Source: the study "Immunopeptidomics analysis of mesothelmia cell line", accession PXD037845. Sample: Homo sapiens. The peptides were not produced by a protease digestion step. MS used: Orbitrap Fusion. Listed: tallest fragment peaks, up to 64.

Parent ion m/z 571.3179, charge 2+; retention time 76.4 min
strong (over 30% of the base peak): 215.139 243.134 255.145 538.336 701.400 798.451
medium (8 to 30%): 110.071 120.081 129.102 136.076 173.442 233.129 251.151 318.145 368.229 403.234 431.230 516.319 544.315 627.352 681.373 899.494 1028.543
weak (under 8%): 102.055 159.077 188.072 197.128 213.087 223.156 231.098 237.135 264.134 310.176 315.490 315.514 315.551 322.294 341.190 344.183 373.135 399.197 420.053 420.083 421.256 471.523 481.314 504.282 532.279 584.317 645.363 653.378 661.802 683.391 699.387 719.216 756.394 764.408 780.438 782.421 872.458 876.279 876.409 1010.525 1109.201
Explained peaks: [(255.145, "y(2) +HV"), (368.229, "y(3) +L"), (481.314, "y(4) +L"), (538.336, "y(5) +G"), (701.400, "y(6) +Y"), (798.451, "y(7) +P"), (899.494, "y(8) +T"), (1028.543, "y(9) +E"), (243.134, "b(2) +IE"), (344.183, "b(3) +T"), (237.135, "y(2)-H2O"), (1010.525, "y(9)-H2O"), (756.394, "b(7)-H2O"), (215.139, "a(2)"), (213.087, "int(ET-H2O)"), (223.156, "int(LH-CO)"), (231.098, "int(ET)"), (251.151, "int(LH)"), (318.145, "int(PYG)"), (421.256, "int(GLLH)"), (431.230, "int(PYGL)"), (544.315, "int(PYGLL)"), (681.373, "int(PYGLLH)"), (102.055, "immonium E"), (110.071, "immonium H"), (136.076, "immonium Y")]
Sequence: IETPYGLLHV
Posterior probability: 99%
Mods: none
Precursor mass error: +2.9 ppm
Matched intensity: 74%
Bonds covered: 8 of 9
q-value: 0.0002
Protein: Protein NDRG4 (NDRG4, Q9ULP0)
Location: 11-20
Organism: Homo sapiens